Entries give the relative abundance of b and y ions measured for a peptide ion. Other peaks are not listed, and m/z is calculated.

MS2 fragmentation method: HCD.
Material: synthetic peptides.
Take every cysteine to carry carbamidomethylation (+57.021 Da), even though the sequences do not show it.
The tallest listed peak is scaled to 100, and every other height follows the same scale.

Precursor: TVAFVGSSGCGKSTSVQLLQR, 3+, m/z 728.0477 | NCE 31
175.1190	14 y1
201.1234	75 b2
272.1605	53 b3
303.1775	10 y2
416.2616	13 y3
419.2289	21 b4
529.3456	9 y4
580.3433	4 y10++
657.4042	9 y5
717.3801	13 y13++
760.8961	15 y14++
804.4121	19 y15++
832.9229	100 y16++
843.5047	8 y7
882.4571	57 y17++
883.9407	9 b18++
944.5524	8 y8
955.9913	32 y18++
991.5098	74 y19++
1031.5844	24 y9
1216.7008	5 y11

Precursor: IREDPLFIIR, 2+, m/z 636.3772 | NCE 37
175.1190	37 y1
270.1924	7 b2
288.2030	6 y2
306.1610	1 b5++
362.7030	1 b6++
379.7498	1 y6++
399.2350	5 b3
401.2871	4 y3
436.2372	3 b7++
492.7793	1 b8++
514.2620	89 b4
548.3555	4 y4
579.8351	3 y9++
611.3148	4 b5
661.4396	2 y5
724.3988	14 b6
758.4923	100 y6
871.4672	19 b7
873.5193	4 y7
984.5513	10 b8
1002.5618	10 y8
1097.6354	3 b9

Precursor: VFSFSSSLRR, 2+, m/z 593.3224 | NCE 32
175.1190	96 y1
247.1441	75 b2
309.6877	3 y5++
331.2201	4 y2
334.1761	39 b3
353.2037	9 y6++
426.7379	20 y7++
444.3041	6 y3
470.2540	71 y8++
531.3362	6 y4
543.7881	100 y9++
568.2766	3 b5
618.3682	19 y5
705.4002	34 y6
852.4686	17 y7
939.5007	55 y8
1011.5258	40 b9
1086.5691	9 y9

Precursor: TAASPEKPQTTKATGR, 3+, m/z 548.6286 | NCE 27
173.0921	32 b2
175.1190	1 y1
244.1292	14 b3
266.6637	1 y5++
317.1876	1 y6++
331.1612	11 b4
333.1881	1 y3
404.2252	5 y4
480.2671	5 y9++
532.3202	3 y5
544.3146	6 y10++
556.7828	1 b11++
608.8359	3 y11++
633.3679	2 y6
657.3622	100 y12++
700.8782	41 y13++
734.4155	2 y7
736.3968	86 y14++
771.9153	6 y15++
959.5269	11 y9

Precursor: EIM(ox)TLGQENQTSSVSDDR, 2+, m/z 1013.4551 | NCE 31
175.1190	26 y1
290.1459	40 y2
390.1693	21 b3
491.2170	13 b4
492.2049	37 y4
678.3053	12 y6
765.3373	32 y7
866.3850	23 y8
994.4436	10 y9
1108.4866	38 y10
1237.5292	31 y11
1365.5876	10 y12
1422.6091	100 y13
1535.6932	15 y14
1636.7408	27 y15

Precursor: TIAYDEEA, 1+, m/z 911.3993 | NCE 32
215.1390	100 b2
219.0975	8 y2
286.1761	88 b3
348.1401	4 y3
449.2395	3 b4
463.1671	3 y4
564.2664	5 b5
626.2304	3 y5
693.3090	3 b6

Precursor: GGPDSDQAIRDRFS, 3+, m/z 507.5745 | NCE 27
106.0499	1 y1
115.0502	7 b2
212.1030	3 b3
327.1299	4 b4
340.6774	1 y5++
397.2194	1 y6++
409.2194	2 y3
414.1619	2 b5
432.7379	2 y7++
496.7672	21 y8++
524.2463	1 y4
554.2807	17 y9++
597.7968	71 y10++
655.3102	100 y11++
703.8366	46 y12++
732.3473	1 y13++

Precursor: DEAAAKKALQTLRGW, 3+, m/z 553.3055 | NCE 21
245.0768	49 b2
316.1139	28 b3
380.7086	5 y6++
387.1510	13 b4
449.7533	8 b9++
458.1881	4 b5
513.7825	13 b10++
531.3038	5 y4
536.8167	12 y9++
600.8642	17 y10++
632.3515	17 y5
636.3828	48 y11++
671.9013	62 y12++
707.4199	100 y13++
760.4100	11 y6

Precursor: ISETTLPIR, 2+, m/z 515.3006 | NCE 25
175.1190	9 y1
201.1234	56 b2
249.6736	1 y4++
288.2030	3 y2
330.1660	7 b3
350.7213	3 y6++
385.2558	91 y3
415.2425	7 y7++
431.2137	12 b4
458.7585	6 y8++
498.3398	38 y4
532.2613	7 b5
599.3875	65 y5
645.3454	3 b6
700.4352	88 y6
829.4778	90 y7
916.5098	100 y8

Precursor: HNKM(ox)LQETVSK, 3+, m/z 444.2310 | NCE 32
147.1128	100 y1
234.1448	69 y2
252.1091	11 b2
333.2133	21 y3
380.2041	21 b3
434.2609	25 y4
563.3035	36 y5
691.3621	11 y6

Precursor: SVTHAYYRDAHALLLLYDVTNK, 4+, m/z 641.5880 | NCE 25
147.1128	4 y1
187.1077	5 b2
261.1557	6 y2
362.2034	9 y3
370.1847	19 y6++
425.2143	1 b4
426.7267	11 y7++
434.5389	5 b11+++
458.2180	16 b12+++
461.2718	12 y4
483.2687	6 y8++
495.9126	44 b13+++
496.2514	35 b5
533.6073	78 b14+++
539.8108	4 y9++
547.2567	2 b9++
571.3020	43 b15+++
576.2988	39 y5
608.9967	16 b16+++
635.6791	2 y16+++
651.3047	12 b11++
686.8233	43 b12++
701.6935	7 b18+++
739.3621	100 y6
743.3653	60 b13++
793.0815	13 y20+++
793.4329	19 y14++
799.9073	86 b14++
852.4462	59 y7
856.4493	72 b15++
912.9914	21 b16++
965.5302	24 y8
1052.0365	3 b18++
1078.6143	10 y9
1093.5061	1 b9

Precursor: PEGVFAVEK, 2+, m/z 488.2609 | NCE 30
147.1128	30 y1
227.1026	56 b2
276.1554	25 y2
284.1241	18 b3
375.2133	16 y7++
383.1925	16 b4
446.2609	17 y4
530.2609	4 b5
593.3293	31 y5
601.2980	20 b6
692.3978	8 y6
700.3665	8 b7
749.4192	100 y7
829.4091	4 b8
878.4618	72 y8